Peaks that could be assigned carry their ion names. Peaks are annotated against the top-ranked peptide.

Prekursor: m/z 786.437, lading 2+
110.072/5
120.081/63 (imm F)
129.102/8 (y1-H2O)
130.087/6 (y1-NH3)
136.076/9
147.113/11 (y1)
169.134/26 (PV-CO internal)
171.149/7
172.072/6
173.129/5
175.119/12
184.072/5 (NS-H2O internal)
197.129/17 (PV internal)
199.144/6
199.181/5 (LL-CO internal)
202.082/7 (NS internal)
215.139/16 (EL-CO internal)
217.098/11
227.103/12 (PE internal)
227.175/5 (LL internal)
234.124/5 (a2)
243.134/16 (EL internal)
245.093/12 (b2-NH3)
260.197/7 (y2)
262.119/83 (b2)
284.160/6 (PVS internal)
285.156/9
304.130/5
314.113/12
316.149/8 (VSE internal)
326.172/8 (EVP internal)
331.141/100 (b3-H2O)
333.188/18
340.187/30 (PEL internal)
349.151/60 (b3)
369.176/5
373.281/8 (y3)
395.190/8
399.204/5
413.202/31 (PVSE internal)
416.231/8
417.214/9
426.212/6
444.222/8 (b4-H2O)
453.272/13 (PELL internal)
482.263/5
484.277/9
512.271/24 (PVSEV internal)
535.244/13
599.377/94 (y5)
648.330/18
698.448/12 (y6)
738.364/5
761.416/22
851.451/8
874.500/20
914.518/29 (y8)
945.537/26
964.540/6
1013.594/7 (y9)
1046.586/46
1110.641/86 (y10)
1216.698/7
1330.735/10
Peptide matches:
  FNSLPVSEVPELLK	99%
Modified residues: none | Calculated mass: 1570.8607 Da | Explained intensity: 71% | Bonds covered: 10 of 13 | Measured neutral mass: 1570.859 Da | Order not fixed by the main ion series: F1-N2, S7-E8, P10-E11

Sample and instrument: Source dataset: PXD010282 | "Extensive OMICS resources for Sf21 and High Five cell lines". Species listed for the study: Spodoptera frugiperda and Trichoplusia ni. Sample details: strain: Sf21; material: cells; extract: tryptic peptides, high pH reversed-phase prefractionated; method: MaxQuant Andromeda peak list, HCD FTMS. Digestion was done with trypsin. Processing: isotope clusters collapsed and converted to charge 1; other peaks left as measured.